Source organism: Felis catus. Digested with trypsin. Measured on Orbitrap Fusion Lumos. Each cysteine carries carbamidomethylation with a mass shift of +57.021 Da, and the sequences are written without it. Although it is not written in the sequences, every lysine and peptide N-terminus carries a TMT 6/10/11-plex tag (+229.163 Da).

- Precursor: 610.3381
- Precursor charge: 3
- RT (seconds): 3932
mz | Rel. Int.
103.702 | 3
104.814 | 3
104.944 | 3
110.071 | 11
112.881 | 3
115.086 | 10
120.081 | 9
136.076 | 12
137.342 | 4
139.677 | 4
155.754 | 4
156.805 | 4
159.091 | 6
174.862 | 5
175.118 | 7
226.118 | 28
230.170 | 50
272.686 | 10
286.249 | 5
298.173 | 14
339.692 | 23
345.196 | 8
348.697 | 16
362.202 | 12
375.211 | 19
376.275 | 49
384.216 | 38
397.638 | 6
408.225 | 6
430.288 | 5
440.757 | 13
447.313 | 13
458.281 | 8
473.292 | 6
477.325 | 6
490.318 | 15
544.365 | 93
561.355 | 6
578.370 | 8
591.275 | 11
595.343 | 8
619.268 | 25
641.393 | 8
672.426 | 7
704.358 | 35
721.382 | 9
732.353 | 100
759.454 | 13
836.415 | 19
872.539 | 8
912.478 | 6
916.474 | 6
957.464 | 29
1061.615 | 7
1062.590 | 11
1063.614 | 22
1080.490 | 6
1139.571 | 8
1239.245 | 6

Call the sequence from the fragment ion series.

Precursor record: m/z 610.3381 | charge 3+ | neutral mass 1827.992 Da.

y series (read from the C-terminus; start 19.018, water plus a proton):
y1 376.275: +357.257 = K(+229.16)
y2 447.313: +71.038 = A
y3 544.365: +97.052 = P
y4 672.426: +128.061 = Q
y5 759.454: +87.028 = S
y6 872.539: +113.085 = L/I
From the final y ion to the full peptide (MH+): 956.46 = an unresolved gap

b ions, from the N-terminus, starting at a proton (1.007):
b1 345.196: +344.189 = D with the terminal +229.16
b? 619.268: +274.072 = a gap that may be C(+57.02) + N (this step gives no order)
b? 732.353: +113.085 = L/I
b? 957.464: +225.111 = a gap that may be P + Q (this step gives no order)

So far the sequence reads D(274.072 Da)L(225.111 Da)LSQPAK, with masses in place of the unread parts. Each L may be isoleucine.

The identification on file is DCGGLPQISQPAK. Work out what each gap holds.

- C[Carbamidomethyl]GG: calculated 274.074, observed 274.072
- PQ: calculated 225.111, observed 225.111
The peptide's calculated mass is 1827.992 Da.

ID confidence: near certain, 99%
Matched peaks: {"y1 +K": 376.28, "y2 +A": 447.31, "y3 +P": 544.37, "y3(2+)": 272.69, "y4 +Q": 672.43, "y5 +S": 759.45, "y6 +I": 872.54, "b1 +D": 345.20, "b4 +CGG": 619.27, "b5 +L": 732.35, "b7 +PQ": 957.46, "y2-NH3": 430.29, "b9-H2O": 1139.57, "a4": 591.28, "a5": 704.36, "internal PQ": 226.12, "whole tag": 230.17}